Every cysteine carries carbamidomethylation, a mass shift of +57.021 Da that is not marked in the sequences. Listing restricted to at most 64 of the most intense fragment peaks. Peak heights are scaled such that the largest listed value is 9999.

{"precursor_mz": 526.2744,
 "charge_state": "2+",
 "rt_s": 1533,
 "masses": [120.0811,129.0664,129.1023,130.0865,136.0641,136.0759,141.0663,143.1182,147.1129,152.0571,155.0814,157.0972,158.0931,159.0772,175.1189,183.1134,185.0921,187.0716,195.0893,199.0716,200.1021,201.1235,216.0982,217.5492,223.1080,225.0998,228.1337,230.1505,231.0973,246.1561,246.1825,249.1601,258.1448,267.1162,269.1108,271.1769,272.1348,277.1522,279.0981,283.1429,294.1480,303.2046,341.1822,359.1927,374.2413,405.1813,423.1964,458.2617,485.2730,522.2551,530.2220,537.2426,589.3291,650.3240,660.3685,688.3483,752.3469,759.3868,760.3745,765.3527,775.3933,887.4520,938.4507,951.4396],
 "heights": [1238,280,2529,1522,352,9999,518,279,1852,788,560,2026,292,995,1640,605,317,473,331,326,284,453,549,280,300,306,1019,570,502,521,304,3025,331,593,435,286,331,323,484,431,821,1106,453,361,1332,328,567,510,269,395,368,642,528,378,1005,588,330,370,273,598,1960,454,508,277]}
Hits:
1. LYDASQAGVK 99%
Chemical formula: C46H74N12O16 | Precursor error: -0.3 ppm
Fragment matches: 147.1129 [y1], 246.1825 [y2], 303.2046 [y3], 374.2413 [y4], 589.3291 [y6], 660.3685 [y7], 775.3933 [y8], 938.4507 [y9], 277.1522 [b2], 129.1023 [y1-H2O], 130.0865 [y1-NH3], 485.2730 [y5-NH3], 249.1601 [a2], 129.0664 [int. AG], 141.0663 [int. AS-H2O], 157.0972 [int. GV], 159.0772 [int. AS], 187.0716 [int. DA], 200.1021 [int. QA], 216.0982 [int. SQ], 228.1337 [int. AGV], 279.0981 [int. YD], 136.0759 [Imm-Y]

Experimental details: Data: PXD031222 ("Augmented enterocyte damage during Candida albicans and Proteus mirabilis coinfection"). The study's record names Candida albicans and Proteus mirabilis HI4320. Sample conditions: strain: HI4320; medium: KBM cell culture medium; treatment: none (unconditioned medium); time: 5 h. The enzyme used for digestion was trypsin. Acquired on Q Exactive HF.